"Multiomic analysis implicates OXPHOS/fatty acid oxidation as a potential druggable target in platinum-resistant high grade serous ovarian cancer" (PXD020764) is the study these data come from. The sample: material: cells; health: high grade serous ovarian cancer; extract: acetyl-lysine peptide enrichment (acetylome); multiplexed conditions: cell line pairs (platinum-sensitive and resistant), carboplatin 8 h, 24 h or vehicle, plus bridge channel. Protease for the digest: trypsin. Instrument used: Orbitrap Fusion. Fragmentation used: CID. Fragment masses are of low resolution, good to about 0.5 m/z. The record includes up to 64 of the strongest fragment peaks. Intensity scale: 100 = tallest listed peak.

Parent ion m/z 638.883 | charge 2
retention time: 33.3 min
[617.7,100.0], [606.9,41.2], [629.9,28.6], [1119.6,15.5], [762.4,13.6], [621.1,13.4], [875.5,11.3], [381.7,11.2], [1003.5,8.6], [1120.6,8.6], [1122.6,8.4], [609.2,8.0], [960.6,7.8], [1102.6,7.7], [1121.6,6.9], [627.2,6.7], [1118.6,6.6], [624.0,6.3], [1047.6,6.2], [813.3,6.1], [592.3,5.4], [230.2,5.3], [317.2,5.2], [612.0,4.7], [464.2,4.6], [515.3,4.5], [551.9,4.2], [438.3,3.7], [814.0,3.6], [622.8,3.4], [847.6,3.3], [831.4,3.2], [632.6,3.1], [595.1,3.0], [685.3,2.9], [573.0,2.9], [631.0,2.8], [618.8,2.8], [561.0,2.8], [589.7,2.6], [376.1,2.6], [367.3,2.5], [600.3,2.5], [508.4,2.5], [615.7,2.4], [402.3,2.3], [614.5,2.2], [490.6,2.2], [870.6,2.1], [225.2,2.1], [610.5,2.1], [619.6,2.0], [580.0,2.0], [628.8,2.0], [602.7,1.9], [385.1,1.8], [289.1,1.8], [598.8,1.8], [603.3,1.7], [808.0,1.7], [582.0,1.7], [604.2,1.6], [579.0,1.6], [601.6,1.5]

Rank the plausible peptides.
{"[TMT6plex]-SFQK[Acetyl]IQVR": "almost certain"}

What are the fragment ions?
402.3 y3 | 515.3 y4 | 960.6 y7 | 317.2 b1 | 464.2 b2 | 592.3 b3 | 762.4 b4 | 381.7 b4++ | 875.5 b5 | 1003.5 b6 | 1102.6 b7 | 629.9 precursor-H2O++

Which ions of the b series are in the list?
b1, b2, b3, b4, b5, b6 and b7.

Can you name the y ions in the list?
y3, y4 and y7.

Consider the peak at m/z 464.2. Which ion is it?
Peak at m/z 464.2, assigned b2: the first 2 residues (SF), charge 1+.